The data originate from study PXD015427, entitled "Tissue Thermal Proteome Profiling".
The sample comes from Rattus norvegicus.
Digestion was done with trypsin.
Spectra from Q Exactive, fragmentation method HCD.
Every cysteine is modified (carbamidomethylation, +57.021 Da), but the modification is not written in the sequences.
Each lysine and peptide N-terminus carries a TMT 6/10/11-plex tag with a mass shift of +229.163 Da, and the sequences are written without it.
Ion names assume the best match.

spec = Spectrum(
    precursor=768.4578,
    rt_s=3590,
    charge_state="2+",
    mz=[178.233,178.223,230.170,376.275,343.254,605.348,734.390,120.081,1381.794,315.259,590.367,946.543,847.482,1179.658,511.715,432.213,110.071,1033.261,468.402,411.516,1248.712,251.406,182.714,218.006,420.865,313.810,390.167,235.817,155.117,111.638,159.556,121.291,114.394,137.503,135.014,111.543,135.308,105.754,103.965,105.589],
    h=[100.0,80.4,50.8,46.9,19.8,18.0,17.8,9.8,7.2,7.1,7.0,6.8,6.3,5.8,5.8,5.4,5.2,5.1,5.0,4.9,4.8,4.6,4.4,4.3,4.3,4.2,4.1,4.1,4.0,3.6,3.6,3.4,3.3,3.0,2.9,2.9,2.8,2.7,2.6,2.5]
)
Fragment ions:
* 376.275 = y1
* 590.367 = y3
* 343.254 = b1
* 605.348 = b3
* 734.390 = b4
* 847.482 = b5
* 946.543 = b6
* 315.259 = a1
* 120.081 = imm. F
* 230.170 = tag ion
Peptide: LFDELVVDK, 99%
Modified residues: only the fixed ones | Calculated monoisotopic mass: 1534.9012 Da | Mass error: -0.1 ppm | Share of listed intensity explained: 39% | Bonds covered: 6 of 8 | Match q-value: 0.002 | Measured neutral mass: 1534.901 Da